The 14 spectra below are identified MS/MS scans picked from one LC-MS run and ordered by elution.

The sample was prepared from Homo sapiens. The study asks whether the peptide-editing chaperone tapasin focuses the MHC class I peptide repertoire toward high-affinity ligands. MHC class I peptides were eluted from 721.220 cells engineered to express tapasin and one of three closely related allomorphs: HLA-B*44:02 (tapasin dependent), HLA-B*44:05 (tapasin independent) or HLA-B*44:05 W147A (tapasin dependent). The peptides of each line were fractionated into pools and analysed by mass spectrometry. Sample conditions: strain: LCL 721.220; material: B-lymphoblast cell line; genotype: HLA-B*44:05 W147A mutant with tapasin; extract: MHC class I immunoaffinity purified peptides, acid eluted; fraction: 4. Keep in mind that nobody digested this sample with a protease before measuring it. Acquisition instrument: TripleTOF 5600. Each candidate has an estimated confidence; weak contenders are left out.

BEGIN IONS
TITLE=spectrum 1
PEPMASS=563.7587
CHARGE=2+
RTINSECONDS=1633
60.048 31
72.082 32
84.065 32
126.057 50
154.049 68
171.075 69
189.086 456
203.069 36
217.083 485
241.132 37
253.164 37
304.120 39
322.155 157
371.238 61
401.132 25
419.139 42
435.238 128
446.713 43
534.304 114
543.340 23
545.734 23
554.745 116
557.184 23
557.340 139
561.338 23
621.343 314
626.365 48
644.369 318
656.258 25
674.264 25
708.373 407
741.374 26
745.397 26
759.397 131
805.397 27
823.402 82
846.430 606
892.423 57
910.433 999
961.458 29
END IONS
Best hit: SESDSSVLRM(+15.99)
Match probability: 0.99
Assignments: 72.082 [immonium V]; 189.086 [a2]; 203.069 [internal SD]; 217.083 [b2]; 304.120 [b3]; 322.155 [y2]; 371.238 [y3-64]; 401.132 [b4-18]; 419.139 [b4]; 435.238 [y3]; 446.713 [y8-18^2]; 534.304 [y4]; 554.745 [precursor-18^2]; 557.340 [y5-64]; 621.343 [y5]; 644.369 [y6-64]; 674.264 [b7-18]; 708.373 [y6]; 759.397 [y7-64]; 805.397 [y7-18]; 823.402 [y7]; 846.430 [y8-64]; 892.423 [y8-18]; 910.433 [y8]; 961.458 [b9]

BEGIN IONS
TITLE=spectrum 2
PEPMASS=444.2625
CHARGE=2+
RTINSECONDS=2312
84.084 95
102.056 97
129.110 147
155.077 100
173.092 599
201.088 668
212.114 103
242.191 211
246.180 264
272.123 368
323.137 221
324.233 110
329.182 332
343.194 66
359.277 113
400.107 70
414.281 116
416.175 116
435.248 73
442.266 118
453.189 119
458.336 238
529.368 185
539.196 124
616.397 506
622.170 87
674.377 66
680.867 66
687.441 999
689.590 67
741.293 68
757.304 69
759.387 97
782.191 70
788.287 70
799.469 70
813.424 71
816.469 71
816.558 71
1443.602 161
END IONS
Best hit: AEASAVLKV
Match probability: 0.99
Assignments: 102.056 [immonium E]; 173.092 [a2]; 201.088 [b2]; 246.180 [y2]; 272.123 [b3]; 329.182 [internal ASAV]; 359.277 [y3]; 435.248 [precursor-18^2]; 458.336 [y4]; 529.368 [y5]; 616.397 [y6]; 687.441 [y7]; 799.469 [y8-17]; 816.469 [y8]

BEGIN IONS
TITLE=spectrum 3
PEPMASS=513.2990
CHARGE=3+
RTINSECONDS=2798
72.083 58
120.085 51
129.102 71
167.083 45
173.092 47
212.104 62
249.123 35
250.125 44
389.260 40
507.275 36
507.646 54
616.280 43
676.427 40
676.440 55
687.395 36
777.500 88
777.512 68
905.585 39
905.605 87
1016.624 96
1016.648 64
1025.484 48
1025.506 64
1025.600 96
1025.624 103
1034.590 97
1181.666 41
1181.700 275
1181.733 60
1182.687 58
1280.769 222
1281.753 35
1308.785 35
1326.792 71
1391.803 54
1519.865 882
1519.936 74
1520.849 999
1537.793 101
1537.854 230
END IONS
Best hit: QEVFEKTKRLLF
Match probability: 0.90
Assignments: 72.083 [immonium V]; 389.260 [y6^2]; 507.275 [precursor-18^3]; 616.280 [b5-17]; 676.440 [y5]; 777.500 [y6]; 905.585 [y7]; 1016.624 [y8-18]; 1181.700 [y9]; 1182.687 [y9 13C]; 1280.769 [y10]; 1281.753 [y10 13C]; 1391.803 [y11-18]; 1537.854 [precursor]

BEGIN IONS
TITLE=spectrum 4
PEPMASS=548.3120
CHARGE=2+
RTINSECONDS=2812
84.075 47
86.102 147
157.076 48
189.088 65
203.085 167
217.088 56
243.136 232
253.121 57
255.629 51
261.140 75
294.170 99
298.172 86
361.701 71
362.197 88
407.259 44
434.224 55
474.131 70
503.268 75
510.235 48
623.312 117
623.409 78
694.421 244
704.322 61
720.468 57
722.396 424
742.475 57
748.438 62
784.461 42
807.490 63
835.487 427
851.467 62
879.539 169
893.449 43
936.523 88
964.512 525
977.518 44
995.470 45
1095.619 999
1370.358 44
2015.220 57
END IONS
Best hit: SEHRLVLEL
Match probability: 0.99
Assignments: 189.088 [a2]; 217.088 [b2]; 243.136 [y2-18]; 255.629 [b4^2]; 261.140 [y2]; 294.170 [internal HR]; 361.701 [b6^2]; 510.235 [b4]; 623.312 [b5]; 722.396 [b6]; 742.475 [y6]; 807.490 [a7]; 835.487 [b7]; 879.539 [y7]; 936.523 [a8]; 964.512 [b8]; 1095.619 [precursor]

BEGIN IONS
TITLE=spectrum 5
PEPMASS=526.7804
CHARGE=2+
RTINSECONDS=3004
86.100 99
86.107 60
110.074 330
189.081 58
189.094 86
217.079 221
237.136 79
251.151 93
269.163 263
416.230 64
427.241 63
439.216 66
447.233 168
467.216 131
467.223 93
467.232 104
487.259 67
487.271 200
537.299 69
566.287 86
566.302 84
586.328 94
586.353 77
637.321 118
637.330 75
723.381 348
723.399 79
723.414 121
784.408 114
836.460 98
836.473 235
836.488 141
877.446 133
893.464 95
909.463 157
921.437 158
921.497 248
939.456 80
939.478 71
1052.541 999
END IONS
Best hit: SEIHVAFHL
Match probability: 0.99
Assignments: 110.074 [immonium H]; 189.081 [a2]; 217.079 [b2]; 251.151 [y2-18]; 269.163 [y2]; 416.230 [y3]; 467.223 [b4]; 487.271 [y4]; 566.287 [b5]; 586.328 [y5]; 637.330 [b6]; 723.399 [y6]; 784.408 [b7]; 836.473 [y7]; 893.464 [a8]; 921.437 [b8]; 1052.541 [precursor]

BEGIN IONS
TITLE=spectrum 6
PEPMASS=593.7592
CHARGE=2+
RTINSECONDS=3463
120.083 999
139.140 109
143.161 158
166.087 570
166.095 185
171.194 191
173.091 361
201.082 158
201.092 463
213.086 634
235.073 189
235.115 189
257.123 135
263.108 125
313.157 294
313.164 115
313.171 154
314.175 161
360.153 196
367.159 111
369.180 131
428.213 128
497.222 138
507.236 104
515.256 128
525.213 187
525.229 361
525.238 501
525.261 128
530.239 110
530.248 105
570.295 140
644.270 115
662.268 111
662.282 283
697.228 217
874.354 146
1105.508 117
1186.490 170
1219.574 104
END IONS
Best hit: AELNSM(+15.99)PDFF
Match probability: 0.99
Assignments: 120.083 [immonium F]; 166.087 [y1]; 173.091 [a2]; 201.082 [b2]; 213.086 [internal PD]; 235.073 [internal SM(+15.99)]; 263.108 [internal DF]; 313.157 [y2]; 314.175 [b3]; 360.153 [internal PDF]; 428.213 [b4]; 497.222 [b5-18]; 507.236 [y4-18]; 515.256 [b5]; 525.238 [y4]; 644.270 [b6-18]; 662.282 [b6]; 874.354 [b8]

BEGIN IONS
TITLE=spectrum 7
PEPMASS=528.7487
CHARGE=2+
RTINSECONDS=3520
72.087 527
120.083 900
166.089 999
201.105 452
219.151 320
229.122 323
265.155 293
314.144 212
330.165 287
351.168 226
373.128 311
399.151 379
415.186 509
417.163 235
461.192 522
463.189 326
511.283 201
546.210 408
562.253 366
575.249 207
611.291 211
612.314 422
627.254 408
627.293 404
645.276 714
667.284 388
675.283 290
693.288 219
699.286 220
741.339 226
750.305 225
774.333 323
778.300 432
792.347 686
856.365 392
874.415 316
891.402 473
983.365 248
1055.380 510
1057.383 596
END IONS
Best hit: VETEGEFVF
Match probability: 0.99
Assignments: 120.083 [immonium F]; 166.089 [y1]; 229.122 [b2]; 265.155 [y2]; 330.165 [b3]; 417.163 [internal ETEG]; 463.189 [internal EGEF]; 627.254 [b6-18]; 645.276 [b6]; 774.333 [b7-18]; 792.347 [b7]; 891.402 [b8]

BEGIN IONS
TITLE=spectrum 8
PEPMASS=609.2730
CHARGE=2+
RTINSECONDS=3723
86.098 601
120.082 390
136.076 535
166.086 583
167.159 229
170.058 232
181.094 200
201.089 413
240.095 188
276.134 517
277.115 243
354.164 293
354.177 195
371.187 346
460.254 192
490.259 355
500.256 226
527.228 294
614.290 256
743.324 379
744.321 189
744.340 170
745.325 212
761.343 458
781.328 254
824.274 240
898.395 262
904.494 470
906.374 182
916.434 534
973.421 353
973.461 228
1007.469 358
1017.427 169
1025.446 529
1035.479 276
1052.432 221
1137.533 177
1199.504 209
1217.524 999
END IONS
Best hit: QELFNEYQF
Match probability: 0.90
Assignments: 86.098 [immonium L/I]; 120.082 [immonium F]; 136.076 [immonium Y]; 166.086 [y1]; 240.095 [b2-18]; 276.134 [y2-18]; 277.115 [y2-17]; 354.164 [b3-17]; 371.187 [b3]; 500.256 [b4-18]; 614.290 [b5-18]; 743.324 [b6-18]; 744.321 [b6-17]; 744.340 [b6-18 13C]; 761.343 [b6]; 906.374 [b7-18]; 1035.479 [b8-17]; 1052.432 [b8]

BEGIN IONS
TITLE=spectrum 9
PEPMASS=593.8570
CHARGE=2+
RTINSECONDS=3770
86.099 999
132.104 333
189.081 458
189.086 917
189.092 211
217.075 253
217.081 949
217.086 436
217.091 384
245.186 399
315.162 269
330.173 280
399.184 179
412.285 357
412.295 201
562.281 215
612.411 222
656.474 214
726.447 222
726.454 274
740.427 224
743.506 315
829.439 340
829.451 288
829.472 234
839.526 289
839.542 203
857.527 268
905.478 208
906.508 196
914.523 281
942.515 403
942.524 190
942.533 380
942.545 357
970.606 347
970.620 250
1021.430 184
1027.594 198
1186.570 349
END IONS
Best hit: SEINSLKGLLL
Match probability: 0.99
Assignments: 86.099 [immonium L/I]; 132.104 [y1]; 189.086 [a2]; 217.081 [b2]; 245.186 [y2]; 315.162 [internal INS]; 330.173 [b3]; 412.295 [internal LKGL]; 656.474 [y6]; 726.454 [y7-17]; 743.506 [y7]; 829.439 [b8]; 839.542 [y8-18]; 857.527 [y8]; 914.523 [a9]; 942.524 [b9]; 970.620 [y9]

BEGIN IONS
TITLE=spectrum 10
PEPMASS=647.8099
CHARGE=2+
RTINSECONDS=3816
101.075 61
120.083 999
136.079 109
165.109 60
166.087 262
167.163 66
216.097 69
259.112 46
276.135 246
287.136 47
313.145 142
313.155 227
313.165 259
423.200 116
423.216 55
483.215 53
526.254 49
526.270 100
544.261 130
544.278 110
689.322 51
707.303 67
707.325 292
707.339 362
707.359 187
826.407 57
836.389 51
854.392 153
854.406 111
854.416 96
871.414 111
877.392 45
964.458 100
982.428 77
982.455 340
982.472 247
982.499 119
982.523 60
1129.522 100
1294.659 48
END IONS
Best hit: KENTAYFQFF
Match probability: 0.99
Assignments: 120.083 [immonium F]; 166.087 [y1]; 216.097 [internal NT]; 276.135 [internal FQ]; 287.136 [internal NTA]; 313.155 [y2]; 423.200 [y3-18]; 483.215 [b8-17^2]; 526.254 [b5-18]; 544.278 [b5]; 689.322 [b6-18]; 707.339 [b6]; 826.407 [a7]; 836.389 [b7-18]; 854.406 [b7]; 964.458 [b8-18]; 982.455 [b8]; 1129.522 [b9]

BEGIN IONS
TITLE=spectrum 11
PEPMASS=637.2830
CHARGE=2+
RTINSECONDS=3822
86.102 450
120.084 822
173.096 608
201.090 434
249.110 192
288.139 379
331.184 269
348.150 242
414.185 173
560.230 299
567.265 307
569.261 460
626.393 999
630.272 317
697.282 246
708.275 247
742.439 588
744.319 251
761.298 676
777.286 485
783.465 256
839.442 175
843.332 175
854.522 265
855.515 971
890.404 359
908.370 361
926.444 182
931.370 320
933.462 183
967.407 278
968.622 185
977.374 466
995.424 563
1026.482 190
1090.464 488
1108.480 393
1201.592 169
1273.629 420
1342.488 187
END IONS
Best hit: AEM(+15.99)FEHFSLF
Match probability: 0.99
Assignments: 120.084 [immonium F]; 173.096 [a2]; 201.090 [b2]; 414.185 [internal FEH]; 761.298 [b6]; 908.370 [b7]; 926.444 [y7]; 967.407 [a8]; 977.374 [b8-18]; 995.424 [b8]; 1090.464 [b9-18]; 1108.480 [b9]

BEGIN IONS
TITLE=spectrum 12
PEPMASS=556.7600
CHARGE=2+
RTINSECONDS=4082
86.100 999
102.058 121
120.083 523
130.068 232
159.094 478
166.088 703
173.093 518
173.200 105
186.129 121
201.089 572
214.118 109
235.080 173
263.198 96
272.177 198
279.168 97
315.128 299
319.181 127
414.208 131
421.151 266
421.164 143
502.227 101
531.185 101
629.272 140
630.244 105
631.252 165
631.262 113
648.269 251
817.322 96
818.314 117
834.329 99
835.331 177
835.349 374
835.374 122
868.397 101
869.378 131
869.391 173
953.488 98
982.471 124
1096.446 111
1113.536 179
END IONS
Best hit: AENVSM(+15.99)WIF
Match probability: 0.99
Assignments: 102.058 [immonium E]; 120.083 [immonium F]; 159.094 [immonium W]; 166.088 [y1]; 173.093 [a2]; 201.089 [b2]; 214.118 [internal NV]; 235.080 [internal SM(+15.99)]; 279.168 [y2]; 315.128 [b3]; 414.208 [b4]; 421.151 [internal SM(+15.99)W]; 630.244 [b6-18]; 631.252 [b6-17]; 648.269 [b6]; 817.322 [b7-17]; 834.329 [b7]

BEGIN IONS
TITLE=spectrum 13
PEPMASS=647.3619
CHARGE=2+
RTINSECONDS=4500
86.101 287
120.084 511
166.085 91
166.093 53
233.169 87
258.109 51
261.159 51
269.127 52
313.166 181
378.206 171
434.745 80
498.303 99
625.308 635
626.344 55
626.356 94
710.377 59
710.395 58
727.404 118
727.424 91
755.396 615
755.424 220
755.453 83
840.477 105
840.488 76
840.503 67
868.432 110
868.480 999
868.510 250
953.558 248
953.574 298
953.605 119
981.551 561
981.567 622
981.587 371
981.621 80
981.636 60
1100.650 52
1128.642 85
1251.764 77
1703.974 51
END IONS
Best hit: REVLQELIFF
Match probability: 0.99
Assignments: 166.085 [y1]; 269.127 [b2-17]; 378.206 [b6^2]; 434.745 [b7^2]; 498.303 [b4]; 626.356 [b5]; 727.404 [a6]; 755.396 [b6]; 840.488 [a7]; 868.480 [b7]; 953.574 [a8]; 981.567 [b8]; 1100.650 [a9]; 1128.642 [b9]

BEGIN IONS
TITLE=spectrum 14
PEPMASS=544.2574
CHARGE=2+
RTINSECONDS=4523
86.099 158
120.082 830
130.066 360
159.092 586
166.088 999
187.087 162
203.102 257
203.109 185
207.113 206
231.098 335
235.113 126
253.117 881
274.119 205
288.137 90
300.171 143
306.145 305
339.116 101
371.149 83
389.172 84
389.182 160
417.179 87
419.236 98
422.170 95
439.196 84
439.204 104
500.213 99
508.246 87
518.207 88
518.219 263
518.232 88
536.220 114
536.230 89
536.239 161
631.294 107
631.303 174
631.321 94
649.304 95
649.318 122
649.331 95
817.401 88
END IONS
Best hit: TETGFIWSF
Match probability: 0.99
Assignments: 86.099 [immonium L/I]; 120.082 [immonium F]; 159.092 [immonium W]; 166.088 [y1]; 203.102 [a2]; 231.098 [b2]; 235.113 [y2-18]; 253.117 [y2]; 274.119 [internal WS]; 288.137 [internal TGF-18]; 300.171 [internal IW]; 306.145 [internal TGF]; 371.149 [b4-18]; 389.172 [b4]; 419.236 [internal TGFI]; 439.196 [y3]; 508.246 [a5]; 518.219 [b5-18]; 536.239 [b5]; 631.303 [b6-18]; 649.318 [b6]; 817.401 [b7-18]